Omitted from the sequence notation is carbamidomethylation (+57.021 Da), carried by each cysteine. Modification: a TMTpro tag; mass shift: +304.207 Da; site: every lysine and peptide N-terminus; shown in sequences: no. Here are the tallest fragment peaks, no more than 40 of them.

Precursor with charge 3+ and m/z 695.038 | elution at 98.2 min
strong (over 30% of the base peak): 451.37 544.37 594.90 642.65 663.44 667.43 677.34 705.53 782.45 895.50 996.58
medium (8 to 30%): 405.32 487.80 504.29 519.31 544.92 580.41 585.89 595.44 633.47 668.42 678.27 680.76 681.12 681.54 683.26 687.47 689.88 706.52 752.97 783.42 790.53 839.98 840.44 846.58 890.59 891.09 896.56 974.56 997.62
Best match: ITWPN(deam)GLTLDYVTER
Conf.: 95%
Modifications: deamidation on N5
Formula: C89[13C]7H148N20[15N]2O29
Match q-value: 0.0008
Organism: Homo sapiens
Precursor neutral mass: 2082.092 Da
Order not fixed by the main ion series: I1-T2, P4-G6, E14-R15
Peak identities: y(3) 405.32 | y(4) 504.29 | b(2) 519.31 | b(7)^2 544.37 | b(8)-H2O^2 585.89 | b(8)^2 594.90 | b(9)-H2O^2 642.65 | y(5) 667.43 | y(5)+i 668.42 | b(3)-H2O 687.47 | y(12)^2 689.88 | b(3) 705.53 | b(3)+i 706.52 | y(6) 782.45 | y(6)+i 783.42 | b(11)^2 790.53 | b(12)^2 839.98 | b(13)^2 890.59 | y(7) 895.50 | y(7)+i 896.56 | b(6) 974.56 | y(8) 996.58 | y(8)+i 997.62

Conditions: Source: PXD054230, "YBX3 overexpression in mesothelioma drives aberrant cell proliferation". Source organism: Homo sapiens. OOPS (AGPC phase partition) interfaces and inputs solubilised in RapiGest, reduced, alkylated, trypsin digested, TMTpro labelled, high-pH reverse-phase fractionated; nano-LC C18 on Orbitrap Eclipse, DDA with TMT MS2/MS3. The sample: material: cultured cells; extract: OOPS interface (RNA-bound proteins); mixed conditions: mesothelioma patient-derived cell lines 7T, 8T, 13T and healthy primary control cells. enzyme=trypsin. The peptide ions were fragmented by CID. Expect fragment mass errors of up to 0.5 m/z.